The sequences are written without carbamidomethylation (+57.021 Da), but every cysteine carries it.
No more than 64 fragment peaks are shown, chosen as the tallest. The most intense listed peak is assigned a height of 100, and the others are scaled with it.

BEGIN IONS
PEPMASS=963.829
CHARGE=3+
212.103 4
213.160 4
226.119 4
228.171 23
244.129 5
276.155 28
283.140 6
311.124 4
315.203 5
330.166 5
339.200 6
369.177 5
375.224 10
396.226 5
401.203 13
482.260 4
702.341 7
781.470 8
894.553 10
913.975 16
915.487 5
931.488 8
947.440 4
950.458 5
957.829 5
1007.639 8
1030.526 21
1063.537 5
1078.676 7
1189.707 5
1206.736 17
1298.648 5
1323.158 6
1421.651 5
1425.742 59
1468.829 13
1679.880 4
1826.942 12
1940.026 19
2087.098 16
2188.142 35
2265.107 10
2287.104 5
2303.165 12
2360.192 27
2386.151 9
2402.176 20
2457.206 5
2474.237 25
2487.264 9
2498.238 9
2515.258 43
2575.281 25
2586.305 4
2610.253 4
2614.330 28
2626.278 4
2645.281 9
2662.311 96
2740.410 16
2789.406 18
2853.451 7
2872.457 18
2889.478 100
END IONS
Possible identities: {"VKSTNGDTFLGGEDFDQALLRHIVKE": 0.99}
Modified residues: none | Monoisotopic mass: 2888.4668 Da | Intensity explained: 73% | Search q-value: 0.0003 | From protein: Stress-70 protein, mitochondrial (HSPA9, P38646) | Position in protein: 264-289 | Protein's organism: Homo sapiens | Measured neutral mass: 2888.465 Da | Order not shown by the fragments: V1-K2, G11-D14, F15-D16, K25-E26
Annotated peaks:
2889.478,precursor
2662.311,y24
2515.258,b23
2188.142,y19
2614.330,b24
276.155,y2
2360.192,y21
2575.281,y23
2474.237,y22
228.171,b2
2402.176,b22
1940.026,y17
1206.736,y10
913.975,y16²⁺
2087.098,y18
1468.829,y12
1826.942,y16
2303.165,y20
2265.107,b21
375.224,y3
894.553,y7
2487.264,a23
2645.281,y24-NH3
2498.238,b23-NH3
781.470,y6
1007.639,y8
702.341,b7
1078.676,y9
1323.158,y24-NH3²⁺
1189.707,y10-NH3
1063.537,b10
950.458,b9
315.203,b3
2457.206,y22-NH3
1421.651,b14
957.829,precursor-H2O³⁺
213.160,IV internal

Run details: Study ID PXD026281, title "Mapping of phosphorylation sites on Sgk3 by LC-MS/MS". Sample organism: Homo sapiens. Affinity- and ion-exchange-purified Sgk3 was reduced, alkylated with iodoacetamide, digested with GluC in urea/ammonium bicarbonate, and desalted on C18 stagetips. Nano-LC on a C18 column with a 60 min gradient, then data-dependent HCD on a Q Exactive HF or HF-X. Conditions of this sample: strain: HEK 293T cells (expression host); material: purified recombinant Sgk3 protein; extract: GluC digest. Cleaved with Glu-C. These are deconvoluted peaks, so an ion of higher charge, the precursor included, can appear at its 1+ m/z.